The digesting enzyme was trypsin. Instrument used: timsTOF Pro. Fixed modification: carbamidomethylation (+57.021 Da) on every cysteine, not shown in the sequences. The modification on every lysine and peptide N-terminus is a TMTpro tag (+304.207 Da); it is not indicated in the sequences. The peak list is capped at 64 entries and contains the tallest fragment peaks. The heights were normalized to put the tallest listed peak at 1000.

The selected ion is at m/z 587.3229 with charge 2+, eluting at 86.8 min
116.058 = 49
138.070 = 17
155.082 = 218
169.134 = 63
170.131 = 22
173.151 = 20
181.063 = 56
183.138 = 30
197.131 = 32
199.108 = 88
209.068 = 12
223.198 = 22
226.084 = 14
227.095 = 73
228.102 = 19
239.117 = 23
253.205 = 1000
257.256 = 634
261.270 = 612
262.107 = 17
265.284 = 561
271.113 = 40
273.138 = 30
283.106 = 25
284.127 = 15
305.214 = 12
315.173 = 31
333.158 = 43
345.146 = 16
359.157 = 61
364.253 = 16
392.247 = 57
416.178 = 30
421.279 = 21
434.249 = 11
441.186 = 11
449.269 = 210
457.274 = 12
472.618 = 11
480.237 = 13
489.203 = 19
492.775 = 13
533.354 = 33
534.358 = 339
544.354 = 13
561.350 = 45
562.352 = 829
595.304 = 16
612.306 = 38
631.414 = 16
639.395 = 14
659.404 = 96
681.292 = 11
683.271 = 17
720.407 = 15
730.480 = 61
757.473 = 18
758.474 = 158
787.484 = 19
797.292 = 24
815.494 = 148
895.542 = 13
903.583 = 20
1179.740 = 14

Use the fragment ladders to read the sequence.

From precursor m/z 587.3229 and charge 2+, the neutral mass comes to 1172.631 Da.

y series read C-terminus first; origin at water plus a proton (19.018):
y2 262.107: +243.089 = perhaps D + Q, or E + N, or G + W (order unknown)
y3 359.157: +97.050 = P
y4 416.178: +57.021 = G
From the last y ion up to MH+: 757.46 = a gap of unknown composition

Here is the b series, read from the N-terminus and starting from a proton (1.007):
b1 392.247: +391.240 = S with the terminal +304.21
b2 449.269: +57.022 = G
b3 562.352: +113.083 = L/I
b4 659.404: +97.052 = P
b5 758.474: +99.070 = V
b6 815.494: +57.020 = G
Gap from the last b ion to MH+ - H2O: 340.13 = a gap of unknown composition

That gives SGLPVGP[243.089]; these steps do not settle the rest. L stands for leucine or isoleucine, which have the same mass.

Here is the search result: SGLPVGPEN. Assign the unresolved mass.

EN weighs 243.086, for the gap of 243.089.
Peptide mass: 1172.636 Da (calculated).

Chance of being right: 99%
Marked peaks: 262.107 is y2, 359.157 is y3, 416.178 is y4, 392.247 is b1, 449.269 is b2, 562.352 is b3, 659.404 is b4, 758.474 is b5, 815.494 is b6, 364.253 is a1, 534.358 is a3, 631.414 is a4, 730.480 is a5, 284.127 is internal GPE, 305.214 is whole tag